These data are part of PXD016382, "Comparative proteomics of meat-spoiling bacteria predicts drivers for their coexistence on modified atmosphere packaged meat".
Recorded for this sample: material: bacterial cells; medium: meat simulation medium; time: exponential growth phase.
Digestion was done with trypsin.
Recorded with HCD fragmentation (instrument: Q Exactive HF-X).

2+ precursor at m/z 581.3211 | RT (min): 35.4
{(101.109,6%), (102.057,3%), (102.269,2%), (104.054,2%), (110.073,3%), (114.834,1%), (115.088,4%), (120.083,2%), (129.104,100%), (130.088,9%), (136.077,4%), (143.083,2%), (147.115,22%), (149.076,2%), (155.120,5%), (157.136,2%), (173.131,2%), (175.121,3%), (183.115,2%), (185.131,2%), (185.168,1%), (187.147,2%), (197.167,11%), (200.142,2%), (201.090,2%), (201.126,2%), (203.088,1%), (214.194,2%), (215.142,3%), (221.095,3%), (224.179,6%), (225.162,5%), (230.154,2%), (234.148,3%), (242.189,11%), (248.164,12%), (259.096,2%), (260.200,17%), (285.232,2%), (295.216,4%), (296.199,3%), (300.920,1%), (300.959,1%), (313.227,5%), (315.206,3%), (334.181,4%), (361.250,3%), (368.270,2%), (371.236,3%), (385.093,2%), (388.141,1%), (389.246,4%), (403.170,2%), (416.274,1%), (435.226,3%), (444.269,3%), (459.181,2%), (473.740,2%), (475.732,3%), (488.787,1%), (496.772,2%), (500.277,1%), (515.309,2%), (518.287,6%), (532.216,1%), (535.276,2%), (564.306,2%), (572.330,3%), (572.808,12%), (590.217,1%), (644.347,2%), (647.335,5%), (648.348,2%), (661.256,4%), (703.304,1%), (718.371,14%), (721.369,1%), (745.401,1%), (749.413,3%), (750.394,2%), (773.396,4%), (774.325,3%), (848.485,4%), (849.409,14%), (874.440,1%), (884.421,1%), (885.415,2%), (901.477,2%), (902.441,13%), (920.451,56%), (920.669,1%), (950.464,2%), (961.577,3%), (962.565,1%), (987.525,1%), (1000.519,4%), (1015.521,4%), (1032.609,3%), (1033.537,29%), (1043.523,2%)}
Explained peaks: 147.115 is y1 +K | 260.200 is y2 +L | 389.246 is y3 +E | 518.287 is y4 +E | 647.335 is y5 +E | 718.371 is y6 +A | 849.409 is y7 +M | 920.451 is y8 +A | 1033.537 is y9 +L | 242.189 is b2 +KL | 313.227 is b3 +A | 444.269 is b4 +M | 515.309 is b5 +A | 644.347 is b6 +E | 773.396 is b7 +E | 902.441 is b8 +E | 1015.521 is b9 +L | 129.104 is y1-H2O | 130.088 is y1-NH3 | 371.236 is y3-H2O | 500.277 is y4-H2O | 224.179 is b2-H2O | 225.162 is b2-NH3 | 295.216 is b3-H2O | 296.199 is b3-NH3 | 884.421 is b8-H2O | 885.415 is b8-NH3 | 101.109 is a1 | 214.194 is a2 | 285.232 is a3 | 416.274 is a4 | 745.401 is a7 | 874.440 is a8 | 987.525 is a9 | 572.808 is prec-NH3^2+ | 157.136 is int LA-CO | 185.131 is int LA | 201.090 is int AE | 203.088 is int AM | 259.096 is int EE | 388.141 is int EEE | 403.170 is int AMAE | 459.181 is int AEEE | 102.057 is imm(E) | 104.054 is imm(M)
Rank 1: KLAMAEEELK (prob. 99%)
Formula: C50H88N12O17S | Calculated mass: 1160.6111 Da | Share of listed intensity explained: 72% | Cleavages seen: 9 of 9 | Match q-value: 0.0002 | Order not shown by the fragments: none